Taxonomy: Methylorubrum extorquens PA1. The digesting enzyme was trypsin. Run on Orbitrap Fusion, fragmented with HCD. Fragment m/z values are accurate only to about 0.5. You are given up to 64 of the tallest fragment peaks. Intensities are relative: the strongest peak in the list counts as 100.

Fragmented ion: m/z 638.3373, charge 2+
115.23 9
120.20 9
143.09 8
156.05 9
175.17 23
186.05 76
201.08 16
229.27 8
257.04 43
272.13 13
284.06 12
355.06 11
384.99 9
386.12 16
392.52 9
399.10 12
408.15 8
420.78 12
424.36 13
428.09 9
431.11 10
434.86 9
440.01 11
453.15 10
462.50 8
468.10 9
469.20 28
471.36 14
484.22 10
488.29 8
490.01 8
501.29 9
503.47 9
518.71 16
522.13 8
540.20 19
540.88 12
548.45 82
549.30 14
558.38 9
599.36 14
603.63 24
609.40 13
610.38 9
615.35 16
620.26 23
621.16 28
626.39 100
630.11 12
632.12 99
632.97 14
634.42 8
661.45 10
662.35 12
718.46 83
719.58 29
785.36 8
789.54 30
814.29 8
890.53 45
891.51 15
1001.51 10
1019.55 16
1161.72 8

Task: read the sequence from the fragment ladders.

In neutral form, the 2+ precursor at m/z 638.3373 has a mass of 1274.660 Da.

In the y series, reading runs from the C-terminus and begins at water plus a proton (19.018):
y1 175.17: +156.15 = R
y(n) 548.45: +373.28 = a gap, left open
y(n) 661.45: +113.00 = L/I
y(n) 718.46: +57.01 = G
y(n) 789.54: +71.08 = A
y(n) 890.53: +100.99 = T
y(n) 1019.55: +129.02 = E
y(n) 1161.72: +142.17 = tentatively A + A
Last y ion to whole peptide (MH+): 113.95 = tentatively N, or G + G

The b series is read from the N-terminus and starts from a proton (1.007):
b(n) 115.23: +114.22 = tentatively N, or G + G
b(n) 186.05: +70.82 = A
b(n) 257.04: +70.99 = A
b(n) 386.12: +129.08 = E
b(n) 558.38: +172.26 = possibly A + T, or D + G
b(n) 615.35: +56.97 = G

Putting the steps together: [114.22 Da]AAETAGL[373.28 Da]R. This is not a full sequence. L stands for leucine or isoleucine, which have the same mass.

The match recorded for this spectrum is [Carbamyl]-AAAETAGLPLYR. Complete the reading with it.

114.22 = [Carbamyl]-A (calculated 114.043)
373.28 = PLY (calculated 373.200)
The whole peptide comes to 1274.662 Da, against 1274.660 measured.

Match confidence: 85%
Peak annotations:
115.23,b1
175.17,y1
186.05,b2
229.27,a3
257.04,b3
386.12,b4
469.20,b5-H2O
540.20,b6-H2O
548.45,y4
549.30,y4 isotope
558.38,b6
615.35,b7
661.45,y5
718.46,y6
719.58,y6 isotope
789.54,y7
890.53,y8
891.51,y8 isotope
1001.51,y9-H2O
1019.55,y9
1161.72,y11